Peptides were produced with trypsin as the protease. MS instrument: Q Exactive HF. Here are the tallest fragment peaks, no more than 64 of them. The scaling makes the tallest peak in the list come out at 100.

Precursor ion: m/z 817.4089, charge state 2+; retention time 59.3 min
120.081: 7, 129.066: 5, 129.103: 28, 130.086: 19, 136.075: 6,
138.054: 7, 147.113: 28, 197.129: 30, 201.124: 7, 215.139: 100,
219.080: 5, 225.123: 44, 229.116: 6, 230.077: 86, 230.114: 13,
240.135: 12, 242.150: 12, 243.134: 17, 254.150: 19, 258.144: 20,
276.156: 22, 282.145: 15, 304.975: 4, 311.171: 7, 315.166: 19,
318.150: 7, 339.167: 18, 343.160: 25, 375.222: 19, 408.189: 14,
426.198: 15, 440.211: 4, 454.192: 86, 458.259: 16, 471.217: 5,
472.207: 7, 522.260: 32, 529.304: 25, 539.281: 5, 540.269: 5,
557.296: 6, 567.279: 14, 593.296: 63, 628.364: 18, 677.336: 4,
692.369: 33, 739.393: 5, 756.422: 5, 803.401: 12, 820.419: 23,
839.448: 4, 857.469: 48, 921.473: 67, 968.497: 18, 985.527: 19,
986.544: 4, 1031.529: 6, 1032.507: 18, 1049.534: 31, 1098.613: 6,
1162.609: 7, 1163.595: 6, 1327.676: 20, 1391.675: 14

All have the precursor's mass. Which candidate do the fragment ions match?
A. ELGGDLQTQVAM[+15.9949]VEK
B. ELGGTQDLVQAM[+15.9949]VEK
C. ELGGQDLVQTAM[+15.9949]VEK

A - ELGGDLQTQVAM[+15.9949]VEK. Totals of matched b and y ions: 13 for A, 8 for B and 8 for C.

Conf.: 99%
Interpreted peaks:
ion	m/z
y1-H2O	129.10
y1-NH3	130.09
y1	147.11
a2	215.14
AM[+15.9949] internal	219.08
b2-H2O	225.12
GGD internal	230.08
QT internal	230.11
LQ internal	242.15
b2	243.13
y2-H2O	258.14
y2	276.16
b3-H2O	282.15
VAM[+15.9949] internal	318.15
b4-H2O	339.17
LGGD internal	343.16
y3	375.22
b5-H2O	454.19
y4-CH4SO	458.26
b5	472.21
y4	522.26
b6-H2O	567.28
y5	593.30
y6-CH4SO	628.36
y6	692.37
y7-CH4SO	756.42
y7-NH3	803.40
y7	820.42
y8-CH4SO	857.47
y8	921.47
y9-CH4SO	985.53
y9-H2O	1031.53
y9-NH3	1032.51
y9	1049.53
y10-CH4SO	1098.61
y10	1162.61
y13	1391.68